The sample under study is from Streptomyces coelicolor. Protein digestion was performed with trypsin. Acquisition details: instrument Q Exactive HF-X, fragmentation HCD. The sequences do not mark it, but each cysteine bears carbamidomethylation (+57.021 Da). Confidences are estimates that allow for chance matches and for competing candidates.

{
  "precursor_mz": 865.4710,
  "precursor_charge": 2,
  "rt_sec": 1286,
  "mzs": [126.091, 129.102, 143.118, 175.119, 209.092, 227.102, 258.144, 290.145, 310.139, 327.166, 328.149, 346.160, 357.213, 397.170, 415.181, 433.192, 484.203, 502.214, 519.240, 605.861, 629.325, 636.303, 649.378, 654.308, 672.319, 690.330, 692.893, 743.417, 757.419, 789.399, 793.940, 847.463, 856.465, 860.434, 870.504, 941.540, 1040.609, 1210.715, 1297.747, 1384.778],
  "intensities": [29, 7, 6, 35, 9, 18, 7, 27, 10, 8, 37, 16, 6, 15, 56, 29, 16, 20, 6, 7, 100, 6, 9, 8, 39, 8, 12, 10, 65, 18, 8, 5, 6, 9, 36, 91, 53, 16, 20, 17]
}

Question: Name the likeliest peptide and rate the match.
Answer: (ac)-TTTSSK(ac)VAIKPLEDR (prob. 0.99)

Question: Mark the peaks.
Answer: 126.091 K(ac)-17 immonium, 143.118 K(ac) immonium, 175.119 y(1), 227.102 b(2)-18, 258.144 int(SK(ac)), 290.145 y(2), 328.149 b(3)-18, 346.160 b(3), 357.213 int(SK(ac)V), 415.181 b(4)-18, 433.192 b(4), 502.214 b(5)-18, 605.861 y(10)^2+, 629.325 y(5), 649.378 y(11)^2+, 672.319 b(6)-18, 690.330 b(6), 692.893 y(12)^2+, 743.417 y(13)^2+, 757.419 y(6), 789.399 b(7), 793.940 y(14)^2+, 856.465 prec-18^2+, 860.434 b(8), 870.504 y(7), 941.540 y(8), 1040.609 y(9), 1210.715 y(10), 1297.747 y(11), 1384.778 y(12)